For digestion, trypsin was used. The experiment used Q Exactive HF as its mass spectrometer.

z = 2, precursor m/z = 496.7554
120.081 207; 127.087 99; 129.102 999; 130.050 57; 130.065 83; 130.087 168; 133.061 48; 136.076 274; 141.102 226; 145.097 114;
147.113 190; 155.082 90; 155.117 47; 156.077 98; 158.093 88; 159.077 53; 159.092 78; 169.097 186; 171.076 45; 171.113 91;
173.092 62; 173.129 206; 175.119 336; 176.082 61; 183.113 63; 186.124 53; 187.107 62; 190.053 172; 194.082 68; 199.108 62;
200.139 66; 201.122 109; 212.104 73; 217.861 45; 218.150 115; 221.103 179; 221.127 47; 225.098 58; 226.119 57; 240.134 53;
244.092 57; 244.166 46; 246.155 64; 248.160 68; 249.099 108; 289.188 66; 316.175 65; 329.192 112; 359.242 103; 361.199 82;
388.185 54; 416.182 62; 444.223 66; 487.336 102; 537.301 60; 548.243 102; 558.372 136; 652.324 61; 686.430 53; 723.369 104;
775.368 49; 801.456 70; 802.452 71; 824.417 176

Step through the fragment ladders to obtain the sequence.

The precursor sits at m/z 496.7554 with charge 2+, so the neutral mass is 991.496 Da.

y ions in order from the C-terminus, measured from water plus a proton (19.018):
y1 147.113: +128.095 = K
y2 218.150: +71.037 = A
y3 289.188: +71.038 = A
y5 537.301: +248.113 = a gap that fits F + T (order open)
y6 652.324: +115.023 = D
y7 723.369: +71.045 = A
y8 824.417: +101.048 = T
Step from the last y ion to MH+: 168.09 = a gap that fits A + P (order open)

b-ion series, N-terminus onward, starting at 1.007 (a proton):
b2 169.097: +168.090 = a gap that fits A + P (order open)
b? 775.368: +606.271 = an open gap
What remains between the final b ion and the whole peptide (MH+, less water)? 199.12 = a gap that fits A + K (order open)

The steps fix [168.090 Da]TAD[248.113 Da]AAK, where a mass stands for residues that they leave open.

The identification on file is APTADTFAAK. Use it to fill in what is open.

AP weighs 168.090, for the gap of 168.090.
TF weighs 248.116, for the gap of 248.113.
Whole peptide: calculated 991.497 Da, measured 991.496.

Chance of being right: 99%
Interpreted peaks:
147.113 y1
218.150 y2
289.188 y3
537.301 y5
652.324 y6
723.369 y7
824.417 y8
169.097 b2
775.368 b8
129.102 y1-H2O
130.087 y1-NH3
200.139 y2-H2O
201.122 y2-NH3
141.102 a2
120.081 imm. F